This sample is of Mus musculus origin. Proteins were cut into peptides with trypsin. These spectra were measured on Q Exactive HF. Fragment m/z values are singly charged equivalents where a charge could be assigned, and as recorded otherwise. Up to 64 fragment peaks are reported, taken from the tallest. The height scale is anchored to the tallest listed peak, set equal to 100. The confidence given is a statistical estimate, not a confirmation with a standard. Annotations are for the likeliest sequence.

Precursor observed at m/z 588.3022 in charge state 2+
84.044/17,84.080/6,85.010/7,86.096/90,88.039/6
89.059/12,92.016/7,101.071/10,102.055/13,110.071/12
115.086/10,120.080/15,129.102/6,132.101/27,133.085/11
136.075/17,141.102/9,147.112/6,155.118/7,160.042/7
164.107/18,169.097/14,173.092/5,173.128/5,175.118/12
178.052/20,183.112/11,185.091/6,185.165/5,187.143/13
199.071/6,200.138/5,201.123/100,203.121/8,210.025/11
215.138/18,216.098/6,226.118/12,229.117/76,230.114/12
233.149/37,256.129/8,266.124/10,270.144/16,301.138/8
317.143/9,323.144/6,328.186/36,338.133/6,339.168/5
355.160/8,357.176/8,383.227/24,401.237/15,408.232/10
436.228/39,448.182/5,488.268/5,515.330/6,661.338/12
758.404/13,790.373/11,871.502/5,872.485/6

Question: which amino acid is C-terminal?
Leucine or isoleucine, i.e. L/I.

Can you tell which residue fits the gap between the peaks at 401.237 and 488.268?
gap=87.031; residue=serine (S); residue mass=87.032

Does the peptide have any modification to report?
No, nothing to report.

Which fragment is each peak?
84.04 immonium Q-NH3, 86.10 immonium L/I, 88.04 a1, 101.07 immonium Q, 132.10 y1, 141.10 internal PA-CO, 169.10 internal PA, 173.09 internal AT, 185.09 internal SP, 201.12 a2, 215.14 y2-H2O, 216.10 internal QS, 229.12 b2, 230.11 internal TQ, 233.15 y2, 256.13 internal SPA, 270.14 internal PAT, 317.14 internal TQS, 328.19 b3, 357.18 internal SPAT, 383.23 y4-H2O, 401.24 y4, 448.18 internal MTQS, 488.27 y5

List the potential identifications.
DIVMTQSPATL, secure, 99%

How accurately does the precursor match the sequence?
With a calculated m/z of 588.3025, the error comes to -0.4 ppm.